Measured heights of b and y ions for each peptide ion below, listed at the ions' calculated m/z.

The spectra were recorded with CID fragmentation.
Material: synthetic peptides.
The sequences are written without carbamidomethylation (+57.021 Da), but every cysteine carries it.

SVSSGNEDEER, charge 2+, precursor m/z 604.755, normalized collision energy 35
175.119 3 y1
187.108 5 b2
274.140 13 b3
304.162 9 y2
339.140 3 y5(2+)
361.172 6 b4
396.162 2 y6(2+)
418.193 1 b5
433.204 3 y3
468.189 9 y8(2+)
511.705 100 y9(2+)
532.236 8 b6
548.231 20 y4
561.239 14 y10(2+)
661.279 5 b7
677.274 18 y5
776.306 2 b8
791.317 8 y6
848.338 23 y7
905.348 2 b9
935.370 24 y8
1022.402 60 y9
1034.391 7 b10

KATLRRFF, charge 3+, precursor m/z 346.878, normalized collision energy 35
166.086 1 y1
200.139 1 b2
235.132 1 y3(2+)
301.187 1 b3
313.155 1 y2
313.182 1 y4(2+)
363.740 1 b6(2+)
369.724 1 y5(2+)
414.271 1 b4
420.248 16 y6(2+)
455.767 100 y7(2+)
839.489 1 y6

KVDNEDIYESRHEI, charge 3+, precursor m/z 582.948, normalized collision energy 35
172.102 1 b3(2+)
228.171 2 b2
229.124 18 b4(2+)
261.145 3 y2
321.172 8 y5(2+)
343.198 4 b3
351.159 1 b6(2+)
385.693 6 y6(2+)
398.203 6 y3
457.241 5 b4
467.225 26 y7(2+)
523.767 55 y8(2+)
554.305 19 y4
581.280 1 y9(2+)
586.283 1 b5
597.270 1 b10(2+)
641.337 22 y5
645.802 6 y10(2+)
675.320 14 b11(2+)
701.310 39 b6
702.823 26 y11(2+)
743.850 53 b12(2+)
760.337 76 y12(2+)
770.379 27 y6
808.371 42 b13(2+)
809.871 100 y13(2+)
814.394 21 b7
933.442 16 y7
977.457 4 b8
1046.526 3 y8
1106.500 3 b9
1161.553 2 y9
1193.532 1 b10
1290.596 1 y10
1349.633 1 b11

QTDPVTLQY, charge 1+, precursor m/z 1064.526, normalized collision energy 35
310.140 1 y2
345.140 1 b3
423.224 2 y3
442.193 1 b4
524.271 29 y4
541.262 14 b5
623.340 1 y5
642.309 12 b6
720.393 99 y6
755.393 98 b7
835.420 10 y7
883.452 100 b8
936.467 1 y8

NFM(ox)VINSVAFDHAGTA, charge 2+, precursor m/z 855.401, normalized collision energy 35
248.124 1 y3
262.119 7 b2
319.161 1 y4
395.180 4 y8(2+)
409.154 26 b3
456.220 11 y5
488.230 3 y10(2+)
508.222 32 b4
545.252 5 y11(2+)
571.247 26 y6
621.307 35 b5
651.328 13 y13(2+)
696.324 7 b12(2+)
718.315 57 y7
731.843 13 b13(2+)
735.349 17 b6
760.354 18 b14(2+)
789.353 100 y8
798.380 24 y15(2+)
810.877 53 b15(2+)
822.381 15 b7
888.421 16 y9
921.450 18 b8
975.453 47 y10
992.487 20 b9
1089.496 65 y11
1139.555 14 b10
1202.580 39 y12
1254.582 6 b11
1301.648 17 y13
1391.641 4 b12
1448.684 9 y14
1462.678 2 b13
1519.700 1 b14

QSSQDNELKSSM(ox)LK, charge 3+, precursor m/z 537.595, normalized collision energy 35
204.120 1 y3(2+)
216.098 6 b2
260.197 1 y2
291.152 1 y5(2+)
303.130 3 b3
355.199 16 y6(2+)
407.232 1 y3
411.741 28 y7(2+)
431.188 3 b4
476.263 7 y8(2+)
494.264 5 y4
515.744 3 b9(2+)
533.284 18 y9(2+)
546.215 1 b5
559.260 2 b10(2+)
581.296 22 y5
590.798 100 y10(2+)
654.827 16 y11(2+)
660.258 1 b6
676.293 1 b12(2+)
698.343 33 y12(2+)
709.391 4 y6
732.835 5 b13(2+)
741.859 7 y13(2+)
789.301 2 b7
822.475 3 y7
902.385 1 b8
1065.561 1 y9

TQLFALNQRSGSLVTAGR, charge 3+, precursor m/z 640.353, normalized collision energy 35
202.616 1 y4(2+)
230.114 10 b2
232.140 1 y2
252.150 1 y5(2+)
303.178 1 y3
343.198 7 b3
352.208 1 y7(2+)
404.225 5 y4
424.235 1 y9(2+)
490.266 3 b4
502.286 2 y10(2+)
503.294 6 y5
536.799 4 b9(2+)
561.303 3 b5
566.315 3 y11(2+)
580.315 3 b10(2+)
608.825 1 b11(2+)
616.378 3 y6
623.337 15 y12(2+)
652.341 2 b12(2+)
674.387 2 b6
679.879 13 y13(2+)
703.410 2 y7
708.883 6 b13(2+)
715.397 24 y14(2+)
758.418 4 b14(2+)
760.431 2 y8
788.931 59 y15(2+)
808.941 2 b15(2+)
845.473 100 y16(2+)
847.463 4 y9
872.971 1 b17(2+)
916.489 1 b8
1159.622 1 b10
1216.643 1 b11

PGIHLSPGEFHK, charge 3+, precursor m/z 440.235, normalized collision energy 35
147.113 4 y1
155.081 3 b2
203.116 4 b4(2+)
216.124 1 y3(2+)
259.658 17 b5(2+)
268.166 2 b3
280.645 15 y4(2+)
284.172 4 y2
303.174 98 b6(2+)
309.156 2 y5(2+)
351.700 5 b7(2+)
357.682 100 y6(2+)
380.211 4 b8(2+)
401.198 25 y7(2+)
405.224 35 b4
431.240 29 y3
444.732 3 b9(2+)
457.740 5 y8(2+)
518.267 16 b10(2+)
518.309 16 b5
526.270 7 y9(2+)
560.283 5 y4
582.812 4 y10(2+)
586.796 17 b11(2+)
605.341 44 b6
611.322 19 y11(2+)
617.304 9 y5
702.393 1 b7
714.357 71 y6
759.415 1 b8
801.389 8 y7
888.457 1 b9
914.473 1 y8
1035.526 2 b10

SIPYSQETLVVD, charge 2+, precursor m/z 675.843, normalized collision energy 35
201.123 16 b2
233.113 81 y2
298.176 8 b3
332.182 57 y3
445.266 24 y4
461.239 41 b4
546.313 28 y5
548.271 26 b5
676.330 2 b6
803.415 38 y7
805.373 10 b7
890.447 37 y8
906.420 9 b8
1019.504 78 b9
1053.510 9 y9
1118.573 78 b10
1150.563 100 y10
1217.641 8 b11

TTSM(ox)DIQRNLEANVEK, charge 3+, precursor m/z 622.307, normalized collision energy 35
203.103 4 b2
245.137 1 y4(2+)
276.155 1 y2
280.656 1 y5(2+)
290.135 1 b3
345.177 1 y6(2+)
375.224 1 y3
401.719 1 y7(2+)
437.170 1 b4
475.224 2 b8(2+)
489.267 2 y4
532.245 5 b9(2+)
536.791 7 y9(2+)
552.197 3 b5
560.304 11 y5
588.788 20 b10(2+)
600.820 6 y10(2+)
653.309 4 b11(2+)
657.362 7 y11(2+)
665.281 1 b6
688.827 1 b12(2+)
689.346 22 y6
714.876 9 y12(2+)
745.849 1 b13(2+)
788.393 8 y13(2+)
793.340 1 b7
795.383 2 b14(2+)
802.430 4 y7
831.909 100 y14(2+)
859.904 2 b15(2+)
882.433 4 y15(2+)
916.473 2 y8
949.441 1 b8
1063.484 1 b9
1072.575 1 y9
1176.568 1 b10
1305.610 1 b11
1376.647 1 b12

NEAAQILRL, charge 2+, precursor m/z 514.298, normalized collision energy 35
244.093 13 b2
257.689 1 y4(2+)
288.203 10 y2
315.130 12 b3
321.719 1 y5(2+)
357.237 1 y6(2+)
386.167 9 b4
392.756 5 y7(2+)
401.287 17 y3
448.751 100 b8(2+)
457.277 6 y8(2+)
514.371 1 y4
627.310 5 b6
642.430 13 y5
713.467 14 y6
740.394 4 b7
784.504 28 y7
896.495 6 b8
913.547 1 y8

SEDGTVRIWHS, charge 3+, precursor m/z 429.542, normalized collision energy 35
215.098 1 y3(2+)
217.082 12 b2
243.109 1 y2
271.640 1 y4(2+)
332.109 2 b3
349.690 1 y5(2+)
373.177 1 b7(2+)
389.130 1 b4
399.224 1 y6(2+)
429.719 1 b8(2+)
449.748 1 y7(2+)
478.259 11 y8(2+)
490.178 1 b5
535.773 100 y9(2+)
542.272 1 y4
589.246 1 b6
591.289 2 b10(2+)
600.294 4 y10(2+)
698.373 1 y5
745.348 1 b7
797.442 1 y6
858.432 1 b8
1044.511 1 b9
1070.538 1 y9